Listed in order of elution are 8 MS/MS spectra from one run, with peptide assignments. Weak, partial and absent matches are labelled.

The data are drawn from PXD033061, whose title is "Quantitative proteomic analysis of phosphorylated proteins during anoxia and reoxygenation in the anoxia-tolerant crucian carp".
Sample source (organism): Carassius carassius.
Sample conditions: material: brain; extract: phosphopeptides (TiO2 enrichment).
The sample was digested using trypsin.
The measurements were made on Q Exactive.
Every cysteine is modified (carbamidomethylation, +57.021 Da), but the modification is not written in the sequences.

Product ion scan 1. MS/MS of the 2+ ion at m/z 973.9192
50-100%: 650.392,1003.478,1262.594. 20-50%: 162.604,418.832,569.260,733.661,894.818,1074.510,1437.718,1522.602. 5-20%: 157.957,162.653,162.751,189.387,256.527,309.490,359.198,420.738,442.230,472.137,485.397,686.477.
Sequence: TS[Phospho]SESITSAPASSASGSPSR
Posterior probability: 20%
Alternatives: TSS[Phospho]ESITSAPASSASGSPSR, 20%; TSSES[Phospho]ITSAPASSASGSPSR, 10%; T[Phospho]SSESITSAPASSASGSPSR, 10%; something else, 40%
Positional isomers that this scan does not fully resolve.
Peak assignments under the best match: 359.198: y(3) | 1003.478: y(11) | 1074.510: y(12) | 1262.594: y(14)

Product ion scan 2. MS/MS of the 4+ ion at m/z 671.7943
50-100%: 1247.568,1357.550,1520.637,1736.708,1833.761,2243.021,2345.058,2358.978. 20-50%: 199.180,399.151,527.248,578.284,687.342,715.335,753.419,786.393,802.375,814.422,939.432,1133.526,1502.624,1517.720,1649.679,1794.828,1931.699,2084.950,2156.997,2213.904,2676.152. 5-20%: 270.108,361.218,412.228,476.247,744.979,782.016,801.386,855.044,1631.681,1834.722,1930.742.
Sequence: LLKPGDEPS[Phospho]EYTDEEDMKDHQK
Posterior probability: 30%
Alternatives: LLKPGDEPSEYT[Phospho]DEEDMKDHQK, 25%; LLKPGDEPSEY[Phospho]TDEEDMKDHQK, 5%; something else, 40%
Positional isomers that this scan does not fully resolve.
Peak assignments under the best match: 199.180: a(2) | 270.108: PGD internal | 399.151: PGDE internal | 412.228: y(3) | 527.248: y(4) | 753.419: b(7) | 786.393: y(6) | 1357.550: y(11)-H2O | 1520.637: y(12)-H2O | 1649.679: y(13)-H2O | 1736.708: y(14)-H3PO4 | 1833.761: y(15)-H3PO4 | 1931.699: y(15)

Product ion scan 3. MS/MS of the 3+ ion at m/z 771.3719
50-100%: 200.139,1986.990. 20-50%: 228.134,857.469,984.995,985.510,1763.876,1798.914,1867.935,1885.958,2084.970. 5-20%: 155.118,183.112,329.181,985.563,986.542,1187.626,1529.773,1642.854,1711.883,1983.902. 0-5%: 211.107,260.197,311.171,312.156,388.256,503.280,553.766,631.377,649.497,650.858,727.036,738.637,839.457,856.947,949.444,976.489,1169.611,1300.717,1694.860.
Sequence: NLTS[Phospho]SSLNDISDKPEKDQLK
Posterior probability: 35%
Alternatives: NLTSS[Phospho]SLNDISDKPEKDQLK, 30%; NLTSSS[Phospho]LNDISDKPEKDQLK, 30%
Positional isomers that this scan does not fully resolve.
Peak assignments under the best match: 200.139: a(2) | 211.107: b(2)-NH3 | 228.134: b(2) | 260.197: y(2) | 311.171: b(3)-H2O | 312.156: b(3)-NH3 | 329.181: b(3) | 388.256: y(3) | 503.280: y(4) | 631.377: y(5) | 650.858: y(11)++ | 839.457: y(7)-H2O | 856.947: y(15)-NH3++ | 857.469: y(7) | 985.563: y(8) | 1169.611: y(10)-H2O | 1187.626: y(10) | 1300.717: y(11) | 1529.773: y(13) | 1642.854: y(14) | 1798.914: y(16)-H2O | 1885.958: y(17)-H3PO4 | 1983.902: y(17) | 1986.990: y(18)-H3PO4 | 2084.970: y(18)

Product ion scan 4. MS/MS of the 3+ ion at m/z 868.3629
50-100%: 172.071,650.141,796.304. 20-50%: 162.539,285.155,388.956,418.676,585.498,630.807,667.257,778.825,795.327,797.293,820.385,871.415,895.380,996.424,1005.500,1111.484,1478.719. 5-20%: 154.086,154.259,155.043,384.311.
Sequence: GNLPS[Phospho]PALESSDSSNATVEDEEM[Oxidation]K
Posterior probability: 45%
Alternatives: GNLPSPALESSDSS[Phospho]NATVEDEEM[Oxidation]K, 15%; GNLPSPALESSDS[Phospho]SNATVEDEEM[Oxidation]K, 10%; GNLPSPALES[Phospho]SDSSNATVEDEEM[Oxidation]K, 10%; something else, 20%
Positional isomers that this scan does not fully resolve.
Peak assignments under the best match: 155.043: b(2)-NH3 | 172.071: b(2) | 285.155: b(3) | 667.257: y(5) | 796.304: y(6) | 895.380: y(7) | 996.424: y(8)

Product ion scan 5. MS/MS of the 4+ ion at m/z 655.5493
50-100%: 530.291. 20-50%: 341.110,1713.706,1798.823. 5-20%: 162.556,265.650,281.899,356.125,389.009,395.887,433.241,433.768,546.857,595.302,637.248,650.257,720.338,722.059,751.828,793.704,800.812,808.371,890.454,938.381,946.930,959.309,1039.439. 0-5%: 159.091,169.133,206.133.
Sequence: S[Phospho]QSQHELDEHLSELYNVPAASGK
Posterior probability: 35%
Alternatives: SQS[Phospho]QHELDEHLSELYNVPAASGK, 15%; SQSQHELDEHLS[Phospho]ELYNVPAASGK, 5%; something else, 45%
Positional isomers that this scan does not fully resolve.
Peak assignments under the best match: 265.650: y(6)++ | 433.241: y(5) | 530.291: y(6) | 751.828: b(13)-H3PO4++ | 800.812: b(13)++ | 808.371: b(14)-H3PO4++ | 946.930: b(16)-H3PO4++ | 1713.706: b(14)

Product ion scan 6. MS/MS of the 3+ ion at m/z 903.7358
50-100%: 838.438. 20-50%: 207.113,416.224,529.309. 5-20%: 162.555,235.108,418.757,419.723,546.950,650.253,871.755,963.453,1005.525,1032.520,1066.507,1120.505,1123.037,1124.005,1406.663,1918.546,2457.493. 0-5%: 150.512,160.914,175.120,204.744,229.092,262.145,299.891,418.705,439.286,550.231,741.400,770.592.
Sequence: SFNNSSSSDLQHWVTT[Phospho]PPDIPGSR
Posterior probability: 55%
Alternatives: SFNNSSSSDLQHWVT[Phospho]TPPDIPGSR, 35%
Positional isomers that this scan does not fully resolve.
Peak assignments under the best match: 175.120: y(1) | 207.113: a(2) | 229.092: NN internal | 235.108: b(2) | 416.224: y(4) | 419.723: y(8)++ | 529.309: y(5) | 550.231: b(5) | 741.400: y(7) | 838.438: y(8) | 1120.505: y(10) | 1124.005: y(20)++

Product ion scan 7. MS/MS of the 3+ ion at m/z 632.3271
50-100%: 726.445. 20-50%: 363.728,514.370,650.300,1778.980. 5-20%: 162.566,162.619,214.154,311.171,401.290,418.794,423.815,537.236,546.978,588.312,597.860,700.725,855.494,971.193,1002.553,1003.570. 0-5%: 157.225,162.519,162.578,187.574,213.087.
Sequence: QIS[Phospho]QDIKFEPDILLR
Posterior probability: 90%
Intensity explained: 55% | Bonds covered: 5 of 14
Peak assignments: 213.087: PD internal | 214.154: a(2) | 311.171: b(3)-H3PO4 | 363.728: y(6)++ | 401.290: y(3) | 514.370: y(4) | 726.445: y(6) | 855.494: y(7) | 1002.553: y(8)

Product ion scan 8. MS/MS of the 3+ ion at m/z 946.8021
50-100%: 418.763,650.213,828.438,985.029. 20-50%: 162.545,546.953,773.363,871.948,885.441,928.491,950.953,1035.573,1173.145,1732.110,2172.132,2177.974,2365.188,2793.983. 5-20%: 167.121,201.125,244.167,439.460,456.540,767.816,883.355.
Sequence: AS[Phospho]GQAFEVILSPTAPDAKGEFPLSTPK
Posterior probability: 60%
Alternatives: something else, 40%
Peak assignments: 244.167: y(2) | 828.438: y(16)++ | 871.948: y(17)++ | 885.441: b(9)-H3PO4 | 928.491: y(18)++ | 985.029: y(19)++